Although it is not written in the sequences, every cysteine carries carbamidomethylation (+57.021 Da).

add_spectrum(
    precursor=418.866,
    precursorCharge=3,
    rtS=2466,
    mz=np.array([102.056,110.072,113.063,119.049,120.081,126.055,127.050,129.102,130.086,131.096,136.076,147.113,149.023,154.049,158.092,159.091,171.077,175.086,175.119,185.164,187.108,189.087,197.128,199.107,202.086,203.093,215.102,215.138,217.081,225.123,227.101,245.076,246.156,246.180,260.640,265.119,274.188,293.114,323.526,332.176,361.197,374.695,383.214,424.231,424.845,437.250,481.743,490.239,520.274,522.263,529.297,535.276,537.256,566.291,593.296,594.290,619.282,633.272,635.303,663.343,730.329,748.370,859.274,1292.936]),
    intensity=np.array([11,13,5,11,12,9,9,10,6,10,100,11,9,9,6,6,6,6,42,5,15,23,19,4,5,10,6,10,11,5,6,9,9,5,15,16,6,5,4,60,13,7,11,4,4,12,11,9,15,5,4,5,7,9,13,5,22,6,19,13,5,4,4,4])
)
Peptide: YEDVIDHHAR
Match confidence: 99%
Elemental formula: C54H79N17O18; Monoisotopic mass: 1253.5789 Da; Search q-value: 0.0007; Neutral mass: 1253.576 Da; Order not fixed by the main ion series: Y1-E2
Peak labels:
102.056 immonium E
110.072 immonium H
136.076 immonium Y
158.092 y1-NH3
175.119 y1
246.156 y2
260.640 y4^2
265.119 a2
293.114 b2
374.695 y6^2
383.214 y3
424.231 y7^2
481.743 y8^2
520.274 y4
537.256 y9-H2O^2
635.303 y5

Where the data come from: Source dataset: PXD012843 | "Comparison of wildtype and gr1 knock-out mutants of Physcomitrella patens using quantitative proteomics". The sample comes from Physcomitrium patens. The study asks how loss of the plastid/mitochondrial glutathione reductase GR1 affects the moss proteome and redox balance. Wild-type background (redox sensor line) and gr1 knockout protonema were metabolically labelled with 15N and mixed, under low light or after 1 h of high light, with one label swap per light condition. Conditions of this sample: material: protonema; treatment: high light; time: 1 h; mixed genotypes: wild type background (plastid roGFP2 sensor line) and gr1 knockout. Protease: trypsin. Instrument: Q Exactive (fragmentation by HCD).